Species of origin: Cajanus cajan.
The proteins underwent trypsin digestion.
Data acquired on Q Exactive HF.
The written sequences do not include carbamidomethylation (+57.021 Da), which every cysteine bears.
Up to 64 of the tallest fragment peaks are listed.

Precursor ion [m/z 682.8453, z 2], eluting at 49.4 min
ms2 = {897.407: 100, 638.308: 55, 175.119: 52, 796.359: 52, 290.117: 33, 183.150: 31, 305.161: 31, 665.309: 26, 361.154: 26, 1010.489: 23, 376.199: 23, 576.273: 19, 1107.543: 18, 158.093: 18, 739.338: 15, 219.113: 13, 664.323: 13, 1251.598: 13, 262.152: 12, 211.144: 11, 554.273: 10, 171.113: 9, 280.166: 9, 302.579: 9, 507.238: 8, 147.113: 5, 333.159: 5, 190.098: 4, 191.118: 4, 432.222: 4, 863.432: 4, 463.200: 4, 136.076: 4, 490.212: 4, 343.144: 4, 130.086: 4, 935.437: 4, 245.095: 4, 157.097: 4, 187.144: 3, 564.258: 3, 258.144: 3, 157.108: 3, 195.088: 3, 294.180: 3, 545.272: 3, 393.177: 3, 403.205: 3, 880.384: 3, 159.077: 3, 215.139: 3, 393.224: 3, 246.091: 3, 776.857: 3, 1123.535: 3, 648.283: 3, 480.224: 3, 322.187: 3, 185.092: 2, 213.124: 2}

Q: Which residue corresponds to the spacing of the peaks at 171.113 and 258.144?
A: Between the peaks lies a gap of 87.031, matching serine (S), for which the residue mass is 87.032.

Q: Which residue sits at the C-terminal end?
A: That is arginine (R).

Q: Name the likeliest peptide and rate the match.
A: IGSPITGYGQESR
Match confidence: very high, 99%
Could also be: none

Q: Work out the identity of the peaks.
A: y8 at 897.41, y1 at 175.12, y7 at 796.36, PI-CO internal at 183.15, y9 at 1010.49, y5 at 576.27, y10 at 1107.54, y1-NH3 at 158.09, y6 at 739.34, y12 at 1251.60, y2 at 262.15, PI internal at 211.14, y10 2+ at 554.27, b2 at 171.11, Imm-Y at 136.08, SP-CO internal at 157.10, IT-CO internal at 187.14, b3 at 258.14, y1-H2O at 157.11, y10-H2O 2+ at 545.27, y8-NH3 at 880.38, TG internal at 159.08, IT internal at 215.14, SP internal at 185.09